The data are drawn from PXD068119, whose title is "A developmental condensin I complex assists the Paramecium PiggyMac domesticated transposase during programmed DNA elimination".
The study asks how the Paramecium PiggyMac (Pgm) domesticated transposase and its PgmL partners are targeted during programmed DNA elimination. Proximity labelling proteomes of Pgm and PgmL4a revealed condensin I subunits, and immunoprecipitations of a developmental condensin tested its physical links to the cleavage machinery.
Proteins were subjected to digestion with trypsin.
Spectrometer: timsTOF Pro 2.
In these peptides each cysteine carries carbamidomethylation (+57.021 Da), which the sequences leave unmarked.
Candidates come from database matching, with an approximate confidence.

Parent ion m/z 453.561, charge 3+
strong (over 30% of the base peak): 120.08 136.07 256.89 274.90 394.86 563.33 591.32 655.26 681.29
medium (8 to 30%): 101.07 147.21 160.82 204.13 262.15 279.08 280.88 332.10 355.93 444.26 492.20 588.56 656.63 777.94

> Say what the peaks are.
262.15 [y(2) +SR], 492.20 [y(4) +DD], 655.26 [y(5) +Y], 444.26 [b(4)], 591.32 [b(5) +F], 563.33 [a(5)], 120.08 [imm(F)], 136.07 [imm(Y)]

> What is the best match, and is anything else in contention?
RISSFLYDDSR
How sure: 99%
Could also be: none